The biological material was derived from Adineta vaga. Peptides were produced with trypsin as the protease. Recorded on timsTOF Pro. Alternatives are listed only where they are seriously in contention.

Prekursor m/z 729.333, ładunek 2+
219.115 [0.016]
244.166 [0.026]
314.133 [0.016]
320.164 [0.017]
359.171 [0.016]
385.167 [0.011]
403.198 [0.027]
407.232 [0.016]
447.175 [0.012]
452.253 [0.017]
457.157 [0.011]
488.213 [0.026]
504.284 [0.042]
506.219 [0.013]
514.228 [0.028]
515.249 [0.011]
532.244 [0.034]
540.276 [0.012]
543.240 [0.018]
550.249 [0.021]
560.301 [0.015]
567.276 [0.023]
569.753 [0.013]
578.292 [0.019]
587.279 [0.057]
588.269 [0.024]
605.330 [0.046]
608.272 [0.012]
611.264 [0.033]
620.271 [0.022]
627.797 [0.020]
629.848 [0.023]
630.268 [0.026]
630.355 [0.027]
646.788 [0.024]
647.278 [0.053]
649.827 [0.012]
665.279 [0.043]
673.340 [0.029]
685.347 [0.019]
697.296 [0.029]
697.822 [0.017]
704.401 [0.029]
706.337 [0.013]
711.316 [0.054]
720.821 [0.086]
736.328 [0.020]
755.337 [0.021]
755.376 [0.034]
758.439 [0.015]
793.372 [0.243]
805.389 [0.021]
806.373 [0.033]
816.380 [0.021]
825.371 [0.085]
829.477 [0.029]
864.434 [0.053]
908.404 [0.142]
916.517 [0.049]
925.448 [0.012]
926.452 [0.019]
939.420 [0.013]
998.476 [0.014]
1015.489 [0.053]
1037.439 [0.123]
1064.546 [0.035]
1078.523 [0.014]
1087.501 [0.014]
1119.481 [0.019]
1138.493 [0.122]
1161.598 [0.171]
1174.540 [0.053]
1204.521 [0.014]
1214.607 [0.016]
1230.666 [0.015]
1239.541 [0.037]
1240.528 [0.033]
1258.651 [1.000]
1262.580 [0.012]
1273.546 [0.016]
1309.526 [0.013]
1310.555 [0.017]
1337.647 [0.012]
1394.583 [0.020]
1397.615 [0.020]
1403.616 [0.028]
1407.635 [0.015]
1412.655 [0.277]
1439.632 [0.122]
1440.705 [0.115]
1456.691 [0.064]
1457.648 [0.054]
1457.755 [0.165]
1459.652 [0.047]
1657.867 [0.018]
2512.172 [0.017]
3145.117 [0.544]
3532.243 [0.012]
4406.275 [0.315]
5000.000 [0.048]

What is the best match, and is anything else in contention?
FATTEDPEDFASK [90%]

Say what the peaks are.
y4 452.25, y5 567.28, y7 793.37, y8 908.40, y9 1037.44, y10 1138.49, y10^2+ 569.75, y11 1239.54, y11^2+ 620.27, y12 1310.56, b2 219.12, b3 320.16, b5 550.25, b6 665.28, y11-H2O^2+ 611.26, y12-H2O^2+ 646.79, b4-H2O 403.20, b5-H2O 532.24, b6-H2O 647.28, p-NH3^2+ 720.82, p 1457.65

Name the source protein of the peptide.
SPEF2 C-terminal domain-containing protein (EDS130_LOCUS31912, A0A815FIM2, Adineta ricciae), residues 314 to 326 (shared; other genes: 4).

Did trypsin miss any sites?
It has none.